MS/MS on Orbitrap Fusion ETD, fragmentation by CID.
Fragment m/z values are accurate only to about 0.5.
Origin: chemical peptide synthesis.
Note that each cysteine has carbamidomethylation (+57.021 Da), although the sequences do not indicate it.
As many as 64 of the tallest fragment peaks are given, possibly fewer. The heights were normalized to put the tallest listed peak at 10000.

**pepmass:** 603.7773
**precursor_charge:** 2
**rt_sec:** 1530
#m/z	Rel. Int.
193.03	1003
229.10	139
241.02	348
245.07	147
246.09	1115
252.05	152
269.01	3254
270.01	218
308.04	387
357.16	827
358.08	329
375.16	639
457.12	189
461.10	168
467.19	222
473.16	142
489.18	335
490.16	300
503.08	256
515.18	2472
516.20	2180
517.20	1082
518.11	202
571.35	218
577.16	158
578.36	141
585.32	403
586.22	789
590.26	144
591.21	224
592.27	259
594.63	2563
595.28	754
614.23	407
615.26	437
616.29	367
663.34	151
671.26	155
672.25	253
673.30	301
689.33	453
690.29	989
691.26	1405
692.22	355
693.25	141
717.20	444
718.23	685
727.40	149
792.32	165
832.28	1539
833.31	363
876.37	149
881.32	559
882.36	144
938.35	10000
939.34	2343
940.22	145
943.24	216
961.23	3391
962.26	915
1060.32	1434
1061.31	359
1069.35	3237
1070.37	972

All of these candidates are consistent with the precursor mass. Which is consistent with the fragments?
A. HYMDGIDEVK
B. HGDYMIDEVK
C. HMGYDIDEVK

C, namely HMGYDIDEVK.

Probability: 99%
Assigned peaks:
  938.35 y8
  961.23 b8
  269.01 b2
  1069.35 y9
  594.63 prec-H2O 2+
  939.34 y8 isotope
  832.28 b7
  1060.32 b9
  246.09 y2
  1070.37 y9 isotope
  962.26 b8 isotope
  357.16 y3-H2O
  718.23 y6
  375.16 y3
  881.32 y7
  717.20 b6
  585.32 y5-H2O
  308.04 b3-H2O
  833.31 b7 isotope
  1061.31 b9 isotope
  241.02 a2
  489.18 b4
  490.16 y4
  943.24 b8-H2O
  882.36 y7 isotope